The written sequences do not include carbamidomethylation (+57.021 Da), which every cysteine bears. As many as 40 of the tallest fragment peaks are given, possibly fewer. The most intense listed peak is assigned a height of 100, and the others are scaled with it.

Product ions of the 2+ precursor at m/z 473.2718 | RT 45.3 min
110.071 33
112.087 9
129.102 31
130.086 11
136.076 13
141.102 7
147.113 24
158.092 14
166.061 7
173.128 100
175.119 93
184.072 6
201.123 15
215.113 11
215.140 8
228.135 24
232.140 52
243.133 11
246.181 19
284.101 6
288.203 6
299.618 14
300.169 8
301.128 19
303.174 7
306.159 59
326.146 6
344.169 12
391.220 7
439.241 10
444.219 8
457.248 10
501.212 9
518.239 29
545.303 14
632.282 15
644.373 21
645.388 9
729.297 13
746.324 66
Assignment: KGDIASLGGK (0.60) or none of these (0.40)
Precursor neutral mass: 944.529 Da
Labelled peaks: [(129.102, "y1-H2O"), (130.086, "y1-NH3"), (147.113, "y1"), (391.220, "b9-H2O++"), (645.388, "y7")]

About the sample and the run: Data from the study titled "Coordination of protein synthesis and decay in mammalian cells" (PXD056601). The sample under study is from Mus musculus. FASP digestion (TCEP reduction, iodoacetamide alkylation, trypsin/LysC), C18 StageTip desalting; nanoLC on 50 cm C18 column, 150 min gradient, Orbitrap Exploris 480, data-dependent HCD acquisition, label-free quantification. Digestion: trypsin. These are HCD spectra acquired on Orbitrap Exploris 480.